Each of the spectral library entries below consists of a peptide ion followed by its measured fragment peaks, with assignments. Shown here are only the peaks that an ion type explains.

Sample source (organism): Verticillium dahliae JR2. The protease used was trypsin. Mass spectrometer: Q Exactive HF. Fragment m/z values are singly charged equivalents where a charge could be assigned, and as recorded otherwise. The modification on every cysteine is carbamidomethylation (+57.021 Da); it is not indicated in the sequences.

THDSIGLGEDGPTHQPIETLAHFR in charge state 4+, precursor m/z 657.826
175.120[61.2] y1+
239.114[64.7] b2+
256.130[29.3] int. GPT
322.186[27.7] y2+
367.170[8.1] int. THQ
441.172[11.8] b4+
442.227[30.6] y3-NH3+
459.251[12.1] y3+
464.227[9.3] int. PTHQ
530.284[62.6] y4+
611.275[51.7] b6+
643.372[12.5] y5+
692.357[8.0] y19+++
724.376[8.0] b7+
744.414[16.9] y6+
873.454[48.5] y7+
952.955[11.5] y17++
1083.579[100.0] y9+
Conf.: 0.99

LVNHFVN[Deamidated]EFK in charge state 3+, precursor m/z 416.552
110.072[26.8] imm H
120.081[100.0] imm F
129.103[36.0] y1-H2O+
130.086[19.3] y1-NH3+
147.113[30.6] y1+
185.165[25.2] a2+
214.117[2.2] int. VN
224.115[3.9] int. NH-CO
252.110[20.8] int. NH
276.171[3.5] y2-H2O+
294.182[43.3] y2+
351.178[11.2] int. VNH
399.178[12.6] int. NHF
405.214[5.3] y3-H2O+
423.225[5.1] y3+
498.247[4.7] int. VNHF
538.251[25.5] y4+
637.322[11.7] y5+
784.389[21.9] y6+
921.444[2.9] y7+
Conf.: 0.99

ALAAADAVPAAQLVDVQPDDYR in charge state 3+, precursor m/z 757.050
157.134[29.2] a2+
175.119[38.1] y1+
185.128[32.9] b2+
214.119[8.0] int. AAA
240.135[14.2] int. PAA
256.167[30.1] b3+
258.109[13.1] int. AAD
268.165[14.5] int. AVP
313.189[7.2] int. AQL
327.202[8.7] b4+
329.145[8.7] int. AAAD
338.182[71.2] y2+
357.178[7.1] int. ADAV
368.193[44.3] int. PAAQ
383.192[26.7] int. DAVP
453.211[9.4] y3+
481.277[26.7] int. PAAQL
513.260[27.6] b6+
584.308[9.2] b7+
665.290[100.0] y5+
683.375[22.9] b8+
776.321[8.4] y6-NH3+
793.344[33.7] y6+
870.440[26.3] y16-NH3++
892.418[52.6] y7+
1007.443[86.4] y8+
1106.508[64.9] y9+
1219.585[14.1] y10+
Conf.: 0.99